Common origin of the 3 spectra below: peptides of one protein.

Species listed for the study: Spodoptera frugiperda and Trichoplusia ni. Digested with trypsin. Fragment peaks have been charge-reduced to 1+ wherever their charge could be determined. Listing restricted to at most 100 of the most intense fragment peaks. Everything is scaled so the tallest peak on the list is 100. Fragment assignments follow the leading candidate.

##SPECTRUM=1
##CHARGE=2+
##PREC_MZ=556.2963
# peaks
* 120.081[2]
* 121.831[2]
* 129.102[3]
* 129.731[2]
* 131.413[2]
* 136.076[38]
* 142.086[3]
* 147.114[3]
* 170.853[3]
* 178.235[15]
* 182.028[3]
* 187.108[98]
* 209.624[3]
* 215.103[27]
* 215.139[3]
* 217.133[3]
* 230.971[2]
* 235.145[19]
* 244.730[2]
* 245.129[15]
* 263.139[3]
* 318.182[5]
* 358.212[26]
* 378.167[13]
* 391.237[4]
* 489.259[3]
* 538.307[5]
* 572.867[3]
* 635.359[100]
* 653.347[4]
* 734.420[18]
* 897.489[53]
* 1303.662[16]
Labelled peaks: immonium F 120.081, y1-H2O 129.102, immonium Y 136.076, y1 147.114, a2 187.108, b2 215.103, internal PF-CO 217.133, internal VY-CO 235.145, internal PF 245.129, internal VY 263.139, y5++ 318.182, internal PFL 358.212, b3 378.167, y3 391.237, y4 538.307, y5 635.359, y6 734.420, y7 897.489
What it could be:
1. DVYVPFLMK - 0.99

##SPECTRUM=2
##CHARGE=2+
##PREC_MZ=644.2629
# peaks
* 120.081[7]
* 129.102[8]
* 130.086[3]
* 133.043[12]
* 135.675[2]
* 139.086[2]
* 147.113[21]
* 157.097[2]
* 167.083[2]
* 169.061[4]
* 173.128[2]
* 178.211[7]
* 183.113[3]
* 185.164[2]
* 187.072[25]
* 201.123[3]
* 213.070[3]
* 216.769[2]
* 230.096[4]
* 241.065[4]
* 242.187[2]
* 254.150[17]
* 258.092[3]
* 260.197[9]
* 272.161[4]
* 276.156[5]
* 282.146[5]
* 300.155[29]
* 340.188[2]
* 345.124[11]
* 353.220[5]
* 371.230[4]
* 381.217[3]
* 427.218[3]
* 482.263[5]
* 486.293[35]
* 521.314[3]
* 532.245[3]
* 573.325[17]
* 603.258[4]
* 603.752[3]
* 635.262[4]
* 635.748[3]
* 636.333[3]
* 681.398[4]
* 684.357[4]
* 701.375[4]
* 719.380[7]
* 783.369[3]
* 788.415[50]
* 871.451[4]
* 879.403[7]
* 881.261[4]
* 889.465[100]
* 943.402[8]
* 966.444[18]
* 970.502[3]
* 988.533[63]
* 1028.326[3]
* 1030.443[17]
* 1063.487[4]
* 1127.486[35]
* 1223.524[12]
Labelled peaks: immonium F 120.081, y1-H2O 129.102, y1-NH3 130.086, a1 133.043, y1 147.113, a2 230.096, y2-H2O 242.187, b2 258.092, y2 260.197, b3 345.124, y4 521.314, prec-H2O++ 635.262, prec-NH3++ 635.748, y5 636.333, y6 783.369, y7-CH4SO 879.403, b7 881.261, y7 943.402, b8 1028.326, y8 1030.443, y9-CH4SO 1063.487, y9 1127.486
What it could be:
1. C(cam)PSC(cam)M(ox)DNFLK - 0.99

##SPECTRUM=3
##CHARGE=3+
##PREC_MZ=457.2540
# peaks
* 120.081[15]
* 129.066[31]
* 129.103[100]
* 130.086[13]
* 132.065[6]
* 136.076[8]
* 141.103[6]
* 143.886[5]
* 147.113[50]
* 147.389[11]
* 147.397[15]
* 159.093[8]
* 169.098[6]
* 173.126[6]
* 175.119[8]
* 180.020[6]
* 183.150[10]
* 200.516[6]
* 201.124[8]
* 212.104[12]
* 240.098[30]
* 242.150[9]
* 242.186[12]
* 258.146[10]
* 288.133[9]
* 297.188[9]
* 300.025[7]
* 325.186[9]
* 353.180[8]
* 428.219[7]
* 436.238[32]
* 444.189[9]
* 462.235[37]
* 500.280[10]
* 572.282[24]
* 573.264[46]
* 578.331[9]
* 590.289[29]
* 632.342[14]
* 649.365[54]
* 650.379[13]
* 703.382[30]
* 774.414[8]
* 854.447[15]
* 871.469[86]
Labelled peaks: y1-H2O 129.103, y1-NH3 130.086, internal PA-CO 141.103, y1 147.113, immonium W 159.093, internal PA 169.098, b2-H2O 240.098, internal QL 242.150, internal LK 242.186, y2-H2O 258.146, b6-H2O++ 325.186, b3-H2O 353.180, y7++ 436.238, internal QWE 444.189, y3 462.235, y8++ 500.280, y4-H2O 572.282, y4-NH3 573.264, b5-H2O 578.331, y4 590.289, b6-H2O 649.365, y5 703.382, y6 774.414, y7-NH3 854.447, y7 871.469
What it could be:
1. EQLKPALQWEK - 0.99

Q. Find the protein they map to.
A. NPC intracellular cholesterol transporter 1 isoform X1 (LOC113497190, A0A7E5VWB4, Trichoplusia ni).

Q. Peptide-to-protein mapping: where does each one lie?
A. CPSCMDNFLK (108-117), EQLKPALQWEK (604-614), DVYVPFLMK (856-864).

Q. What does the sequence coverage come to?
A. They cover 2% of the protein, 30 of its 1338 residues.